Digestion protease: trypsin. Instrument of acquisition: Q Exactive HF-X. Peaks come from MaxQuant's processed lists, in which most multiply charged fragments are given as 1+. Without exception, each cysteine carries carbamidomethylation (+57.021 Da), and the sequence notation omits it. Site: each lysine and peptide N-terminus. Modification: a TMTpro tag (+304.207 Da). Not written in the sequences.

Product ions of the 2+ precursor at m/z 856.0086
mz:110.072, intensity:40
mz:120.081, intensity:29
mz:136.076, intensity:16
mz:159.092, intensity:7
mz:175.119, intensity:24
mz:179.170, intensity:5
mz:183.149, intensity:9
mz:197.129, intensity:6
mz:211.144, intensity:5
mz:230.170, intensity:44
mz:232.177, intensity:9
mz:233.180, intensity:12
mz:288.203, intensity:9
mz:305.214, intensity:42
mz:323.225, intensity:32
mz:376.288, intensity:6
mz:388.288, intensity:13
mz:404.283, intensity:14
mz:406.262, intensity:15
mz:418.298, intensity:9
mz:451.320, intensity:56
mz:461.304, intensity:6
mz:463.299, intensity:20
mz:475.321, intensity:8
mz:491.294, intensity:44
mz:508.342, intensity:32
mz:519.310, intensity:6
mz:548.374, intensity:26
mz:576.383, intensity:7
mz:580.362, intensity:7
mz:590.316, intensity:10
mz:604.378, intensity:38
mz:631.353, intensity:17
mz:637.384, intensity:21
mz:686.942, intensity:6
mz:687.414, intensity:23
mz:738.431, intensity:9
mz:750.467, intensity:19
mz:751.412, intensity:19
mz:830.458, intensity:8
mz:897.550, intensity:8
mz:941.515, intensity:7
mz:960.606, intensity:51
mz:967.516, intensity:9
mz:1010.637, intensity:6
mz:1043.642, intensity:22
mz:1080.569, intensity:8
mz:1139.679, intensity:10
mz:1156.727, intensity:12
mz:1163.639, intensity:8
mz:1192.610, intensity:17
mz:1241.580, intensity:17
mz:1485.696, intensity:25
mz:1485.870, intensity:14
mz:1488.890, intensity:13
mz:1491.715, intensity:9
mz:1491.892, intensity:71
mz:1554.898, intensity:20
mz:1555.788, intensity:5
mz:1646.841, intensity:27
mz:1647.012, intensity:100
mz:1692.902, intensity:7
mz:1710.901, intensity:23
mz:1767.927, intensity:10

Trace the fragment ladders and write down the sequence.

Precursor neutral mass is 1710.003 Da (m/z 856.0086, charge state 2+).

y series, C-terminal residue first, counted from water plus a proton (19.018):
y1 451.320: +432.302 = K(+304.21)
y2 508.342: +57.022 = G
y3 637.384: +129.042 = E
y4 750.467: +113.083 = L/I
y6 960.606: +210.139 = a gap that fits L/I + P (order open)
The gap from the last y ion to the whole peptide (MH+) is 750.40, which corresponds to an unresolved gap

b ladder, starting at 1.007 for a proton, read from the N-terminus:
b1 491.294: +490.287 = W with the terminal +304.21
b2 604.378: +113.084 = L/I
b3 751.412: +147.034 = M(+15.99)

Together the steps give WLM(ox)<gap 210.139>LEGK, with each open stretch written as its mass. Mass does not tell L from I, so L stands for either.

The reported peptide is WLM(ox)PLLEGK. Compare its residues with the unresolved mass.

PL accounts for the 210.139 gap (calc. 210.137).
The whole peptide comes to 1710.004 Da, against 1710.003 measured.

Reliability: 0.99
Assignments: y1 at 451.320, y6 at 960.606, b1 at 491.294, intact tag at 305.214, b2 at 604.378, y2 at 508.342, b3-CH4SO at 687.414, y7-CH4SO at 1043.642, y3 at 637.384, a1 at 463.299, y4 at 750.467, b3 at 751.412, y8-CH4SO at 1156.727, b7-CH4SO at 1139.679, b5-CH4SO at 897.550, b4-H2O at 830.458, a2 at 576.383, immonium W at 159.092, b6-CH4SO at 1010.637